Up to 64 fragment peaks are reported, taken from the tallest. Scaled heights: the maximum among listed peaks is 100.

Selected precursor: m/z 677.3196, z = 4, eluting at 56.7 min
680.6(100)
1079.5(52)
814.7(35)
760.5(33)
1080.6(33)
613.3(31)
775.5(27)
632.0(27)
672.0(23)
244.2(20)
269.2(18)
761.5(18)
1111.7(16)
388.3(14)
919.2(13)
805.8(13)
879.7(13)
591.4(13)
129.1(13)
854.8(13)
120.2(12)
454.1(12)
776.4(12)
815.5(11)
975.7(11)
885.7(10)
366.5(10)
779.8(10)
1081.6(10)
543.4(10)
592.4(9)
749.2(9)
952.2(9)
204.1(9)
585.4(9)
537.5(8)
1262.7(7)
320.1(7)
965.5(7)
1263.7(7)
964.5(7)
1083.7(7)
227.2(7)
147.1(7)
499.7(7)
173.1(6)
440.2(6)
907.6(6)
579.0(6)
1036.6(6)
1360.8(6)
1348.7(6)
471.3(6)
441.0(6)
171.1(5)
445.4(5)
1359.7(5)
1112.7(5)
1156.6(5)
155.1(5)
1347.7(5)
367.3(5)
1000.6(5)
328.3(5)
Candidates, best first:
1. NGRLGDFFGDPGNPPEFNPSGSKDGK (0.99)
Calculated mass: 2705.2470 Da
Mass error: +0.8 ppm
Intensity explained: 61%
Bond coverage: 13 of 25
Protein match: General transcription factor IIH subunit 3 (GTF2H3, Q13889)
Protein positions: 75-100
Observed mass: 2705.249 Da
Residues whose order the peaks leave open: N1-R3, L4-D6, P11-N13, P15-E16, F17-N18, P19-S20, G21-D24
Peak identities:
120.2 Imm-F
129.1 y1-H2O
147.1 y1
155.1 b2-NH3
204.1 y2
328.3 b3
388.3 y8++
454.1 y13+++ or b8++
543.4 y16+++
585.4 a6
591.4 y6
613.3 b6
632.0 y12++
680.6 y13++
760.5 b7
761.5 b7 M+1
775.5 y8
776.4 y8 M+1
814.7 y16++
907.6 b8
964.5 b9
1036.6 y10
1079.5 b10
1080.6 b10 M+1
1262.7 y12
1263.7 y12 M+1
1347.7 b13
1359.7 y13

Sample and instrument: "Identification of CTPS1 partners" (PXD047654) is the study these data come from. This one is from Homo sapiens. Experimental condition: strain: HEK293T; material: cells; extract: GFP-Trap immunoprecipitate, on-bead tryptic digest. The digestion used trypsin. The instrument was Orbitrap Fusion, and the fragmentation method was HCD. MS2 resolution: low (0.5 m/z tolerance).